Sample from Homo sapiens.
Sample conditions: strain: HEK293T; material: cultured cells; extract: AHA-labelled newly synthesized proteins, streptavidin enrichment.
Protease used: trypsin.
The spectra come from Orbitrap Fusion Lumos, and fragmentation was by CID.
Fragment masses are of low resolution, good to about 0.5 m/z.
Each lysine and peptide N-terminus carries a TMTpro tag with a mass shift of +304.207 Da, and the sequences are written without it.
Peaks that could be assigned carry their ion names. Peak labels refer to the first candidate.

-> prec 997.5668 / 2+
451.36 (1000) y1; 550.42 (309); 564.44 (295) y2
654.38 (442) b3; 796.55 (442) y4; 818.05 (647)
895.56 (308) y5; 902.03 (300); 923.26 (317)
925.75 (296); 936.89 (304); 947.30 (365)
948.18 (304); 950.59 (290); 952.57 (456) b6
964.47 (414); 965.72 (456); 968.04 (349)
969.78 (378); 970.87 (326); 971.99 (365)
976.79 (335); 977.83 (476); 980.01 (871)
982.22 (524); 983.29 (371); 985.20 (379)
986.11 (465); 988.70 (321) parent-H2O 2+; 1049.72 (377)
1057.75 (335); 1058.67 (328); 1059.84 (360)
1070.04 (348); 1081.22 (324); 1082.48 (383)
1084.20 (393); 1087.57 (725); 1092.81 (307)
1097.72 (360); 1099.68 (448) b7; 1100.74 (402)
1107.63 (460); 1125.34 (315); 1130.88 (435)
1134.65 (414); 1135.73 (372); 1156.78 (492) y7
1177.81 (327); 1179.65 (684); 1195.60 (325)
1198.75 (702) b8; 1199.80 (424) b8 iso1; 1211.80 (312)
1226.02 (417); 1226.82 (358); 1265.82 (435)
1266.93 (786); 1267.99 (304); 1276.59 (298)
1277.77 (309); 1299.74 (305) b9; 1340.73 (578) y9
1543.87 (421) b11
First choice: SFDALNFVTMLK (99%)
Matched intensity: 25%
Residues the ladder does not order: S1-D3, A4-L5